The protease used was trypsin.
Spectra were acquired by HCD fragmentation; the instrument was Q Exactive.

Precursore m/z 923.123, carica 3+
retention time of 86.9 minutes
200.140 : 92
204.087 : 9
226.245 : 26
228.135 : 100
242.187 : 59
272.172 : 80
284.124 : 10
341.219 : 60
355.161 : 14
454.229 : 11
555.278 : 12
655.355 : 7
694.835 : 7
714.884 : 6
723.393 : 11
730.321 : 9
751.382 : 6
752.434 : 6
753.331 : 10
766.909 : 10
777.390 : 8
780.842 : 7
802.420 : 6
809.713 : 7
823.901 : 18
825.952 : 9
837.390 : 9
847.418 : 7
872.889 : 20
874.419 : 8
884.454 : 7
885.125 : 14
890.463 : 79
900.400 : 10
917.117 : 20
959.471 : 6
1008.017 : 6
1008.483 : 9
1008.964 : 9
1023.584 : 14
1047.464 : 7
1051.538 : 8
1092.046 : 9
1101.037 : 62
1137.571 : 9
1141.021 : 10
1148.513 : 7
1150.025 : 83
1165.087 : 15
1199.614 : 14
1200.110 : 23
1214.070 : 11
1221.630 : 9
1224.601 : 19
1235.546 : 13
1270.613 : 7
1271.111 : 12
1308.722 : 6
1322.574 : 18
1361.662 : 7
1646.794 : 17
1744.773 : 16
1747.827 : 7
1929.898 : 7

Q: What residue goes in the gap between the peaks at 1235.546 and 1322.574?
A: The difference is 87.028, which corresponds to serine (S), residue mass 87.032.

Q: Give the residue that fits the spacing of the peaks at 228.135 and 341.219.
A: It works out to 113.084, which fits leucine or isoleucine (L/I) (residue mass 113.084).

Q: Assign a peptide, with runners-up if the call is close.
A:
#1 NILKPADAVTPSTHSSTFFSVQS(+79.97)PR (0.90)
#2 NILKPADAVTPSTHSSTFFS(+79.97)VQSPR (0.10)
These differ only in where the modification sits.

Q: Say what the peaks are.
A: 272.172 is y2, 753.331 is y6, 900.400 is y7, 1047.464 is y8, 1148.513 is y9, 1235.546 is y10, 1322.574 is y11, 730.321 is y12^2, 780.842 is y13^2, 1744.773 is y15, 872.889 is y15^2, 1150.025 is y21^2, 1214.070 is y22^2, 809.713 is y22^3, 1270.613 is y23^2, 228.135 is b2, 341.219 is b3, 752.434 is b7, 1023.584 is b10, 1308.722 is b13, 723.393 is b14^2, 766.909 is b15^2, 1008.017 is b19^2, 1051.538 is b20^2, 1165.087 is b22^2, 655.355 is y6-H3PO4, 802.420 is y7-H3PO4, 1137.571 is y10-H3PO4, 1224.601 is y11-H3PO4, 1361.662 is y12-H3PO4, 1646.794 is y15-H3PO4, 823.901 is y15-H3PO4^2, 1747.827 is y16-H3PO4, 874.419 is y16-H3PO4^2, 959.471 is y18-H3PO4^2, 1101.037 is y21-H3PO4^2, 1141.021 is y21-H2O^2, 1221.630 is y23-H3PO4^2, 714.884 is b14-NH3^2, 1199.614 is b23-H3PO4^2, 200.140 is a2, 890.463 is precursor-H3PO4^3, 917.117 is precursor-H2O^3, 242.187 is int. LK, 284.124 is int. PAD, 355.161 is int. PADA, 454.229 is int. PADAV, 555.278 is int. PADAVT, 1200.110 is b23-H3PO4^2 13C, 1271.111 is y23^2 13C